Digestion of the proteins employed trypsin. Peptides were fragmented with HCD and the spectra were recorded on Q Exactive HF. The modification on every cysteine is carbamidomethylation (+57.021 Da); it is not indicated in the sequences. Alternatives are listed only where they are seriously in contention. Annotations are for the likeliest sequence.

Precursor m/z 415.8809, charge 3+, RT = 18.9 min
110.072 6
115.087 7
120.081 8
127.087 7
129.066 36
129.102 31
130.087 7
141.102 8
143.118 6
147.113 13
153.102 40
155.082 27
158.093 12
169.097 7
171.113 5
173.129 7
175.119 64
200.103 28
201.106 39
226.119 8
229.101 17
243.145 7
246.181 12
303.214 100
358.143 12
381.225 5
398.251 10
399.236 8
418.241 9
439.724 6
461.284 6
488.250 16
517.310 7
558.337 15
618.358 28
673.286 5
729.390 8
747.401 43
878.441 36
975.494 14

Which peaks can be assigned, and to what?
175.119 y1+, 303.214 y2+, 418.241 y3+, 517.310 y4+, 618.358 y5+, 747.401 y6+, 878.441 y7+, 439.724 y7++, 975.494 y8+, 488.250 y8++, 129.066 b2+, 200.103 b3+, 158.093 y1-NH3+, 729.390 y6-H2O+, 141.102 internal AP-CO, 169.097 internal AP, 201.106 internal PM-CO, 229.101 internal PM, 358.143 internal PME, 673.286 internal PMETVD

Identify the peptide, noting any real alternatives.
AGAAPMETVDKR
Probability: 0.99

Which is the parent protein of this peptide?
Selenoprotein H (Selenoh, Q3UQA7), residues 10 to 21.

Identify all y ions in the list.
y1, y2, y3, y4, y5, y6, y7 and y8.

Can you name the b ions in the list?
b2 and b3.